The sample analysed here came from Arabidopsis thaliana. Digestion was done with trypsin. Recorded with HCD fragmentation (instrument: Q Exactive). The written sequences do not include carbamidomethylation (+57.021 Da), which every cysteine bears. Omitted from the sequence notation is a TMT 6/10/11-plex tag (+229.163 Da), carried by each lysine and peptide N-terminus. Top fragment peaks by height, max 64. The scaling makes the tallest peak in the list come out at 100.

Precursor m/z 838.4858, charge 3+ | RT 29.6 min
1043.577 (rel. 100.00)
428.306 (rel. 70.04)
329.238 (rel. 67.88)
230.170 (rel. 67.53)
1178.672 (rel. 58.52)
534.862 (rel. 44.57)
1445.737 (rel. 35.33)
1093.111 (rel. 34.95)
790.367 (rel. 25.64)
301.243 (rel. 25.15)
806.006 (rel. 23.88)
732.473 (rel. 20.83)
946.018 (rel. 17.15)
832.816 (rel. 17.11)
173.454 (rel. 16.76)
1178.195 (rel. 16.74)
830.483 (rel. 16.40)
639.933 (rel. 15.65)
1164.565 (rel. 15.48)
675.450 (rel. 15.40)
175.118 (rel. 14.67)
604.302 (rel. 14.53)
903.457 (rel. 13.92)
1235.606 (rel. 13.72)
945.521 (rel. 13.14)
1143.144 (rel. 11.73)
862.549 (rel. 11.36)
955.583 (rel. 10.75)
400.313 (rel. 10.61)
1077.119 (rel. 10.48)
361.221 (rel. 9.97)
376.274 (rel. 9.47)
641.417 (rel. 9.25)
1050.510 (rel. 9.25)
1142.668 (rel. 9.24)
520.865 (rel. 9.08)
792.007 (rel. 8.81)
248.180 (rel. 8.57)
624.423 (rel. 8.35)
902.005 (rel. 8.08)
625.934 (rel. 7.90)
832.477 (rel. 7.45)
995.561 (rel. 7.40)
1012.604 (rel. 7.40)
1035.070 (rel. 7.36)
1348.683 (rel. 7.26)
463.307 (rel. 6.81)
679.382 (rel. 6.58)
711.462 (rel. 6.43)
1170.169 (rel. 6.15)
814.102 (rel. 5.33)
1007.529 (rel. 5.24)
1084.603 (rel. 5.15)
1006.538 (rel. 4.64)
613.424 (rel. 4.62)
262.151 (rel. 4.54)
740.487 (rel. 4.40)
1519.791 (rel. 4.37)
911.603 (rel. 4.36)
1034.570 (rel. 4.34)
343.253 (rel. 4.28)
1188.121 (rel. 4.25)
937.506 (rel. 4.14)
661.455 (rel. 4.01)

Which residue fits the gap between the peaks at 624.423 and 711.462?
The spacing of 87.039 matches serine (S), whose residue mass is 87.032.

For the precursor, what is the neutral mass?
2512.436 Da [(m/z − 1.00728) × 3].

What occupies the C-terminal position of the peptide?
The residue is arginine (R).

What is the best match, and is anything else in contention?
VVPVSKPLANFIGENEVSR 0.99

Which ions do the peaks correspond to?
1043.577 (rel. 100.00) y17^2+
428.306 (rel. 70.04) b2
329.238 (rel. 67.88) b1
230.170 (rel. 67.53) cleaved tag
1178.672 (rel. 58.52) ?
534.862 (rel. 44.57) b6^2+
1445.737 (rel. 35.33) y13
1093.111 (rel. 34.95) y18^2+
790.367 (rel. 25.64) y7
301.243 (rel. 25.15) a1
806.006 (rel. 23.88) b11^2+
732.473 (rel. 20.83) b10^2+
946.018 (rel. 17.15) y15^2+ iso1
832.816 (rel. 17.11) precursor-NH3^3+
173.454 (rel. 16.76) ?
1178.195 (rel. 16.74) ?
830.483 (rel. 16.40) ?
639.933 (rel. 15.65) b8^2+
1164.565 (rel. 15.48) y10
675.450 (rel. 15.40) b9^2+
175.118 (rel. 14.67) y1
604.302 (rel. 14.53) y5
903.457 (rel. 13.92) y8
1235.606 (rel. 13.72) y11
945.521 (rel. 13.14) y15^2+
1143.144 (rel. 11.73) ?
862.549 (rel. 11.36) b12^2+
955.583 (rel. 10.75) b14^2+
400.313 (rel. 10.61) a2
1077.119 (rel. 10.48) b16^2+
361.221 (rel. 9.97) y3
376.274 (rel. 9.47) ?
641.417 (rel. 9.25) internal PVSK
1050.510 (rel. 9.25) y9
1142.668 (rel. 9.24) ?
520.865 (rel. 9.08) ?
792.007 (rel. 8.81) ?
248.180 (rel. 8.57) ?
624.423 (rel. 8.35) b4
902.005 (rel. 8.08) y14^2+
625.934 (rel. 7.90) ?
832.477 (rel. 7.45) precursor-H2O^3+
995.561 (rel. 7.40) ?
1012.604 (rel. 7.40) b15^2+
1035.070 (rel. 7.36) y17-NH3^2+
1348.683 (rel. 7.26) y12
463.307 (rel. 6.81) ?
679.382 (rel. 6.58) ?
711.462 (rel. 6.43) b5
1170.169 (rel. 6.15) b18^2+
814.102 (rel. 5.33) ?
1007.529 (rel. 5.24) ?
1084.603 (rel. 5.15) y18-NH3^2+
1006.538 (rel. 4.64) ?
613.424 (rel. 4.62) ?
262.151 (rel. 4.54) y2
740.487 (rel. 4.40) ?
1519.791 (rel. 4.37) ?
911.603 (rel. 4.36) ?
1034.570 (rel. 4.34) y17-H2O^2+
343.253 (rel. 4.28) ?
1188.121 (rel. 4.25) ?
937.506 (rel. 4.14) ?
661.455 (rel. 4.01) ?